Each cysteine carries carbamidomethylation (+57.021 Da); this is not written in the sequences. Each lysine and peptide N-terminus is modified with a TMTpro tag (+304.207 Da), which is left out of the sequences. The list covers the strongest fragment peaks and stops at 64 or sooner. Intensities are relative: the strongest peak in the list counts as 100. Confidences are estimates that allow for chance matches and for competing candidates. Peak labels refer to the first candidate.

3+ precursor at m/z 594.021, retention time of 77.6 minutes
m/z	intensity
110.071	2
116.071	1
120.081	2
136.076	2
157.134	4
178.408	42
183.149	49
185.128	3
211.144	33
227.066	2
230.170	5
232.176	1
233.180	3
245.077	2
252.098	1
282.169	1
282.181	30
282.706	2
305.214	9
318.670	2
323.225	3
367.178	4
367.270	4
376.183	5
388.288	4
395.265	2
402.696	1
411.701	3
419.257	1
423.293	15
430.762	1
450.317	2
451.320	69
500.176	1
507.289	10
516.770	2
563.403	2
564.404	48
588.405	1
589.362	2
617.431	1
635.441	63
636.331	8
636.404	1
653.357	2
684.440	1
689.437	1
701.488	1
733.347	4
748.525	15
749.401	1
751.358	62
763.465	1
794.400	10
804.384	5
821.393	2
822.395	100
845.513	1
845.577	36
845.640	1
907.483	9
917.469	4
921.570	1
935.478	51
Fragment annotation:
mz,ion
451.320,y1 +K
564.404,y2 +L
282.706,y2^2+
635.441,y3 +A
748.525,y4 +L
845.577,y5 +P
423.293,y5^2+
507.289,b1 +W[Oxidation]
636.331,b2 +E
751.358,b3 +D
822.395,b4 +A
935.478,b5 +I
617.431,y3-18
733.347,b3-18
804.384,b4-18
917.469,b5-18
794.400,a4
907.483,a5
157.134,int(AI-28)
183.149,int(IP-28)
185.128,int(AI)
211.144,int(IP)
227.066,int(ED-18)
245.077,int(ED)
282.181,int(AIP)
395.265,int(AIPL)
305.214,tag ion
Peptide call: W[Oxidation]EDAIPLALK, fairly confident, 90%
PTMs: oxidation on W1
Monoisotopic mass: 1779.0428 Da
Matched intensity: 85%
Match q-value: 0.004
From protein: Leukotriene A-4 hydrolase (LTA4H, P09960)
Taxon: Homo sapiens
Residues whose order the peaks leave open: none

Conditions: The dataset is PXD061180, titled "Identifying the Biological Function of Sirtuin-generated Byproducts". The biological material was derived from Homo sapiens. The sample: strain: HCT116; material: cell lysate; extract: soluble fraction after 48-58 °C heat gradient; multiplexed treatments: water control, O-acetyl-ADP-ribose, ADP-ribose, nicotinamide, NAD, AMP (1 mM each). Peptides were generated by digestion with trypsin. MS instrument: Orbitrap Fusion Lumos | fragmentation: HCD.